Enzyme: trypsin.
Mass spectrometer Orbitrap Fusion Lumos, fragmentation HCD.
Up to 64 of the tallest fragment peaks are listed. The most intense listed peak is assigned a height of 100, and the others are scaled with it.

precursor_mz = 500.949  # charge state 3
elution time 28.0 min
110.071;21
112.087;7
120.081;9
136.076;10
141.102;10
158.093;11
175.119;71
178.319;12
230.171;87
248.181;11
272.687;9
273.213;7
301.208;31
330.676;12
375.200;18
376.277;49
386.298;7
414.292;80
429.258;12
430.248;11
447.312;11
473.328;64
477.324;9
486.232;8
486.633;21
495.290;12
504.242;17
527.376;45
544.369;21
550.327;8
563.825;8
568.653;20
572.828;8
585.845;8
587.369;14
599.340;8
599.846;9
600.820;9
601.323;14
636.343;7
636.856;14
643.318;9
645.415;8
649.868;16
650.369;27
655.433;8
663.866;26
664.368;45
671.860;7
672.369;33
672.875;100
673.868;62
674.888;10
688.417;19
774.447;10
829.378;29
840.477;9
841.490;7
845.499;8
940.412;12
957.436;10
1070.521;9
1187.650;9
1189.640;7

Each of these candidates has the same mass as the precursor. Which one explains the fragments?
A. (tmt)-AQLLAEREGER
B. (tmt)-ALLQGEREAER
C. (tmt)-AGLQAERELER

Candidate B.

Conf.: 0.99
Ions assigned: 230.171: intact tag, 414.292: b2, 175.119: y1, 527.376: b3, 301.208: b1, 829.378: y7-17, 663.866: b10^2, 375.200: y3, 504.242: y4, 330.676: y5^2, 158.093: y1-17, 957.436: y8-17, 600.820: y10^2, 643.318: y5-17, 599.846: b9^2 isotope, 1070.521: y9-17, 655.433: b4, 563.825: b8^2, 486.232: y4-18, 599.340: b9^2, 386.298: a2, 112.087: imm(R-17), 273.213: a1